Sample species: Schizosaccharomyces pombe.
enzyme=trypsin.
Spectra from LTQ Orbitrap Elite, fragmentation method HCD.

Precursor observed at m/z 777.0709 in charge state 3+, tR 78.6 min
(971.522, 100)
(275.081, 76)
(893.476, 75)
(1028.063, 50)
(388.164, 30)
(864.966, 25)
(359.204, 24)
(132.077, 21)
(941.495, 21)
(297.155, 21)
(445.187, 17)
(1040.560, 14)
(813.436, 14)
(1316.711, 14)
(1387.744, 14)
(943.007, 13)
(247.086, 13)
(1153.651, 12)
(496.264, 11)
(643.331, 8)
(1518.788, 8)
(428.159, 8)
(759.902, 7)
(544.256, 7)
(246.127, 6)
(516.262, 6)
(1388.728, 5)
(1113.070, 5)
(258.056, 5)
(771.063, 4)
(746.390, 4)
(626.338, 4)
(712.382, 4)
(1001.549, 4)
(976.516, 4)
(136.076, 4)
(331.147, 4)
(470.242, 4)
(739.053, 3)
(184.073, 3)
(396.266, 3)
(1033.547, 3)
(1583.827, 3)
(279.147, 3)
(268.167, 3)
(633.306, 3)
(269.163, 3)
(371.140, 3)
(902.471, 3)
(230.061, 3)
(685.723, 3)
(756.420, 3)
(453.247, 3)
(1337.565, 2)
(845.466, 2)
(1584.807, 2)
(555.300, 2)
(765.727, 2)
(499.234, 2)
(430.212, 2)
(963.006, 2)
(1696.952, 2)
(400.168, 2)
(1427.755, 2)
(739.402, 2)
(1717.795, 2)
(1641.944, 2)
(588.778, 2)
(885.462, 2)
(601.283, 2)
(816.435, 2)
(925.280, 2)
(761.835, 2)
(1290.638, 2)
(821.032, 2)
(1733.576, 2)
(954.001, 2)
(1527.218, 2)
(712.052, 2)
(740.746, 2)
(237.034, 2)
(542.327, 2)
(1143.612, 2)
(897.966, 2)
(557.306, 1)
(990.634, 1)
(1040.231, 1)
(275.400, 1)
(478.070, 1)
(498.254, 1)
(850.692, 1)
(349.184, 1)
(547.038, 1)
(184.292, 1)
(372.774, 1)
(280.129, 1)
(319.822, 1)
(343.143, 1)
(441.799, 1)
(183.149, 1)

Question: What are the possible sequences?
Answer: NC(+57.02)IGVGPIMAYLVQGLFHPSR
Chance of being right: 99%

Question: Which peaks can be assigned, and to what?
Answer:
136.076	immonium Y
247.086	a2
258.056	b2-NH3
268.167	internal GPI
275.081	b2
359.204	y3
371.140	b3-NH3
388.164	b3
428.159	b4-NH3
430.212	internal C(+57.02)IGV
445.187	b4
496.264	y4
516.262	a5
544.256	b5
643.331	y5
739.053	y20(3+)
756.420	y6
759.902	y13(2+)
771.063	precursor-H2O(3+)
813.436	y7
816.435	y14(2+)
864.966	y15(2+)
893.476	y16(2+)
941.495	y8
943.007	y17(2+)
963.006	y18-NH3(2+)
971.522	y18(2+)
1028.063	y19(2+)
1040.560	y9
1153.651	y10
1316.711	y11
1387.744	y12
1518.788	y13